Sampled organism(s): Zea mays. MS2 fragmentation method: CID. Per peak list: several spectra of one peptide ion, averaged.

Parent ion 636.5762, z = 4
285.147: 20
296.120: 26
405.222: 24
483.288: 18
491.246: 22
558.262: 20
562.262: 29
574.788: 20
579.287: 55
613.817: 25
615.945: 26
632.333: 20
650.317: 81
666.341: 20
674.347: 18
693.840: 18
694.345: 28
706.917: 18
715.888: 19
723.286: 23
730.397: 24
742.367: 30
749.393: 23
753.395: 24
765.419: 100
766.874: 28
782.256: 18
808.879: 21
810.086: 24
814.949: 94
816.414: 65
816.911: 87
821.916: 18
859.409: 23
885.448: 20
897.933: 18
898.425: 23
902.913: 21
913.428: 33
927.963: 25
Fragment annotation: 405.22 = int. VHAP, 562.26 = y4-NH3, 579.29 = y4, 632.33 = p-NH3⁴⁺, 650.32 = y5, 674.35 = b7-H2O, 749.39 = y6, 766.87 = b15²⁺, 810.09 = y22³⁺, 816.41 = b16²⁺, 816.91 = b16²⁺+i, 897.93 = b17²⁺, 898.43 = b17²⁺+i
Top hit: DGVIVHAPASPFHGFVYVAFQER (very likely)
Modified residues: none; Calculated monoisotopic mass: 2542.2757 Da; Residues the ladder does not order: G2-F15, F20-R23